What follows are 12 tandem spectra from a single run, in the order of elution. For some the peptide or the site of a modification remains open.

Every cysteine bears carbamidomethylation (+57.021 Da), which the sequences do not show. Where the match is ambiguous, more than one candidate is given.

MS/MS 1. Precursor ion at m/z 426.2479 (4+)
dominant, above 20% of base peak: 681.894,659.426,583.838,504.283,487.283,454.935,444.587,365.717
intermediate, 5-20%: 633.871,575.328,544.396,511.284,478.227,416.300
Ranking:
1. ELPPVQEHIDKLRK, 0.90
Precursor error: +3.0 ppm
Peak labels:
416.300  y3
544.396  y4
659.426  y5
583.838  y9^2
681.894  y11^2
454.935  y11^3
487.283  y12^3
365.717  y12^4
575.328  y9-NH3^2

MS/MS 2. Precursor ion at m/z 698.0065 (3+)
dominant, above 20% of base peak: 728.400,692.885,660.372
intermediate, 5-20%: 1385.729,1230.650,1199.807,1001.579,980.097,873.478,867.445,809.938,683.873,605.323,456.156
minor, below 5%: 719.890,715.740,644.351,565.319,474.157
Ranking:
1. GGDEDYAPGTQKNVSGEVIR, 0.90
Precursor error: +5.2 ppm
Peak labels:
660.372  y6
873.478  y8
1001.579  y9
565.319  y10^2
644.351  y12^2
692.885  y13^2
728.400  y14^2
809.938  y15^2
867.445  y16^2
683.873  y13-H2O^2
719.890  y14-NH3^2

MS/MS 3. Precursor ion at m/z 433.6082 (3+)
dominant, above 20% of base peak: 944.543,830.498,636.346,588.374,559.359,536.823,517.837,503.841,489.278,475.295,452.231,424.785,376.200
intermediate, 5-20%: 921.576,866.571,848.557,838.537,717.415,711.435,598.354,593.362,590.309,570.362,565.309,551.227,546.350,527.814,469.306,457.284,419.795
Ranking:
1. IIKNLELLQSK, 0.99
Precursor error: +4.5 ppm
Peak labels:
475.295  y4
588.374  y5
717.415  y6
830.498  y7
944.543  y8
536.823  y9^2
593.362  y10^2
469.306  b4
711.435  b6
457.284  y4-H2O
570.362  y5-H2O
527.814  y9-H2O^2

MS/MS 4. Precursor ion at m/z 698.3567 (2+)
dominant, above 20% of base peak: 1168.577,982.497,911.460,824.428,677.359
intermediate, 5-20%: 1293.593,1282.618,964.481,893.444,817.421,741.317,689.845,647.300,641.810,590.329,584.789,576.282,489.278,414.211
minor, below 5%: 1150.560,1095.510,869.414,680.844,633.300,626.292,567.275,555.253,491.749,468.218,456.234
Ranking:
1. LNWASFSTGEKR, 0.70
2. INWASFSTGEKR, 0.25
Peak labels (top candidate):
489.278  y4
590.329  y5
677.359  y6
824.428  y7
911.460  y8
456.234  y8^2
982.497  y9
491.749  y9^2
1168.577  y10
584.789  y10^2
1282.618  y11
641.810  y11^2
414.211  b3
893.444  y8-H2O
964.481  y9-H2O
1150.560  y10-H2O
576.282  y10-NH3^2
633.300  y11-NH3^2
555.253  b5-NH3
689.845  p-NH3^2
Probable co-eluting peptide: RIGFDLDYDEKDSSYNR [z=3] - y5 626.292, y6 741.317, b7 817.421, y7 869.414, b9 1095.510

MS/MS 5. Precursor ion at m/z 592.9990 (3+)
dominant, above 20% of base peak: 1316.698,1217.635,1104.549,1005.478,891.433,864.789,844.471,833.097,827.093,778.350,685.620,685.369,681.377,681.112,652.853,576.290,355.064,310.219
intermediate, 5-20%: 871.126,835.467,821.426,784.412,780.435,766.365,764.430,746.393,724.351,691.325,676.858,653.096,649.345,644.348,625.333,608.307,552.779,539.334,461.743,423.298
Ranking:
1. LHPLVIVNISDHYTR, 0.99
Precursor error: +3.9 ppm
Taxon: Arabidopsis thaliana
Peak labels:
576.290  y4
778.350  y6
891.433  y7
1005.478  y8
1104.549  y9
552.779  y9^2
1217.635  y10
1316.698  y11
423.298  internal PLVI

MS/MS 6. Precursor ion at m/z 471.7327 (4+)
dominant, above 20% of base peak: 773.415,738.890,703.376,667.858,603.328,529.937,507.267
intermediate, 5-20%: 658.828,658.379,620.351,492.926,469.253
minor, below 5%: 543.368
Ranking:
1. YDEAAEWRDKLGQFR, 0.90
Precursor error: +2.9 ppm
Taxon: Arabidopsis thaliana
Peak labels:
507.267  y4
620.351  y5
603.328  y9^2
667.858  y10^2
703.376  y11^2
469.253  y11^3
738.890  y12^2
492.926  y12^3

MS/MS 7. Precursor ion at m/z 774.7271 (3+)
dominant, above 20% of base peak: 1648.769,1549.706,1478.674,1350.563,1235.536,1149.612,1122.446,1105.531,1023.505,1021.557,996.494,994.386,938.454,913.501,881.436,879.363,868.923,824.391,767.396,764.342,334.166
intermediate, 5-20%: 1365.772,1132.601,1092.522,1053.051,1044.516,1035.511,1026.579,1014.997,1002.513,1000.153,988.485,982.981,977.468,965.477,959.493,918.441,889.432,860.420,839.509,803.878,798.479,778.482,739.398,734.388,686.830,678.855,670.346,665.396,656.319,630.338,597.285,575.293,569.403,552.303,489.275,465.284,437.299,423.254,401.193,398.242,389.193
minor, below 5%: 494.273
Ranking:
1. IYGLNIVAKDIQDDCDNVTR, 0.90
Precursor error: +11.8 ppm
Peak labels:
489.275  y4
764.342  y6
879.363  y7
994.386  y8
1122.446  y9
1235.536  y10
1350.563  y11
1478.674  y12
1549.706  y13
1648.769  y14
881.436  y15^2
938.454  y16^2
1023.505  y18^2
965.477  b17-H2O^2
1014.997  b18-H2O^2
398.242  internal GLNI

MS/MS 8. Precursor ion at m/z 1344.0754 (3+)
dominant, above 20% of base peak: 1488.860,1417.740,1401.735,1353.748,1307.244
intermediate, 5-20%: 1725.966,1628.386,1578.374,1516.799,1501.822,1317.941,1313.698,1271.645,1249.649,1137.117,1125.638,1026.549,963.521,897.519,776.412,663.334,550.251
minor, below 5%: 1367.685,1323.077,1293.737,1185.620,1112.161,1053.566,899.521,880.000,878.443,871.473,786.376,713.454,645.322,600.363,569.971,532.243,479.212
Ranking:
1. ISYIDAILGTTLKVPTVDGTVDLKVPAGTQPSTTLVM[Oxidation]AK, 0.60
2. another sequence or form, 0.40
Peak labels:
963.521  y9
1249.649  y12
1417.740  y14
1516.799  y15
663.334  b6
776.412  b7
1488.860  b14
1137.117  b22^2
1307.244  b25^2
899.521  y9-CH4SO
645.322  b6-H2O
479.212  internal SYID

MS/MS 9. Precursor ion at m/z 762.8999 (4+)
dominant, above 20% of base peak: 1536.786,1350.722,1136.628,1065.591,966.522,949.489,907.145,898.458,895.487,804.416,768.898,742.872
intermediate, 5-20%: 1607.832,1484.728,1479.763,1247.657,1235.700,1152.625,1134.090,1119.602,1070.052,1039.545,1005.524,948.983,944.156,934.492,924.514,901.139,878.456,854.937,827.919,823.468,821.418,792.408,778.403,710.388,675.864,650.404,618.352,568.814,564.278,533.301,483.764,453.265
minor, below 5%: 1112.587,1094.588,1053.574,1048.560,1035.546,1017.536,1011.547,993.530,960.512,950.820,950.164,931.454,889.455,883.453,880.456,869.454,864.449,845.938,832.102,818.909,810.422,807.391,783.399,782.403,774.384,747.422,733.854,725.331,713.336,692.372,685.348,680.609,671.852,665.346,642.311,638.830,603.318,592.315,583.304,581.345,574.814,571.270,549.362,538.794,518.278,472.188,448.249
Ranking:
1. SLEPQNLKELTSTAGEDVAVAMNTFVKR, 0.99
Precursor error: +3.5 ppm
Peak labels:
650.404  y5
895.487  y7
448.249  y7^2
966.522  y8
483.764  y8^2
1065.591  y9
533.301  y9^2
1136.628  y10
568.814  y10^2
1235.700  y11
618.352  y11^2
1350.722  y12
675.864  y12^2
1479.763  y13
1536.786  y14
768.898  y14^2
1607.832  y15
804.416  y15^2
854.937  y16^2
898.458  y17^2
948.983  y18^2
1005.524  y19^2
1070.052  y20^2
1134.090  y21^2
1247.657  y23^2
832.102  y23^3
907.145  y25^3
680.609  y25^4
950.164  y26^3
782.403  b7
1039.545  b9
1152.625  b10
747.422  y6-NH3
878.456  y7-NH3
949.489  y8-NH3
1048.560  y9-NH3
1119.602  y10-NH3
845.938  y16-H2O^2
889.455  y17-H2O^2
1011.547  a9
581.345  internal PQNLK
710.388  internal PQNLKE

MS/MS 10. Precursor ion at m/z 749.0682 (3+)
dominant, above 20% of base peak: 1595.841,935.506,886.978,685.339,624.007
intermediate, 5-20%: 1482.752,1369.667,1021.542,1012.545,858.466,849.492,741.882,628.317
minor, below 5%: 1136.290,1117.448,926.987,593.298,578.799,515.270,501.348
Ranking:
1. DLFPGFGRPFVYYANILQK, 0.90
Precursor error: +4.3 ppm
Peak labels:
501.348  y4
849.492  y7
1012.545  y8
858.466  y14^2
886.978  y15^2
935.506  y16^2
624.007  y16^3
926.987  y16-NH3^2
515.270  internal PGFGR

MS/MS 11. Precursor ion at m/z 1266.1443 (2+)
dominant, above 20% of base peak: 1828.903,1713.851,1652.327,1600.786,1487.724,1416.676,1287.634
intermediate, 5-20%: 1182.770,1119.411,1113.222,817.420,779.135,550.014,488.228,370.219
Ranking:
1. AANIYGLDILAENIQDDVNNVTR, 0.90
Precursor error: +3.0 ppm
Peak labels:
817.420  y7
1287.634  y11
1416.676  y12
1487.724  y13
1600.786  y14
1713.851  y15
1828.903  y16

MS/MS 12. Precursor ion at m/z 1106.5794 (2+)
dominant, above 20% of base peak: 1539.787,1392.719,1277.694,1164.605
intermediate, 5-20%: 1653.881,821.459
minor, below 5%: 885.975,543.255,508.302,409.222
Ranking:
1. GIFAGNIFDLGSAQLAEVFSR, 0.90
Precursor error: +5.3 ppm
Peak labels:
409.222  y3
821.459  y7
1164.605  y11
1277.694  y12
1392.719  y13
1539.787  y14
543.255  b6-NH3

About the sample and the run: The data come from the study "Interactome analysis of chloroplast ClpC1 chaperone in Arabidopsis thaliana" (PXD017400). The sample is from Arabidopsis thaliana. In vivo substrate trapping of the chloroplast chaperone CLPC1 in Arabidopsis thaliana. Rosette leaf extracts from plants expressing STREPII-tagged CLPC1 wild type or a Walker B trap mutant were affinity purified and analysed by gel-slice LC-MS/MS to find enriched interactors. Strep-Tactin XT affinity purification, SDS-PAGE, 6 gel slices per lane, in-gel trypsin digestion, nanoLC C18 100 min gradient, Q Exactive data-dependent MS/MS. The sample: material: rosette leaf, StrepTactin affinity eluate. The proteins underwent trypsin digestion. MS used: Q Exactive.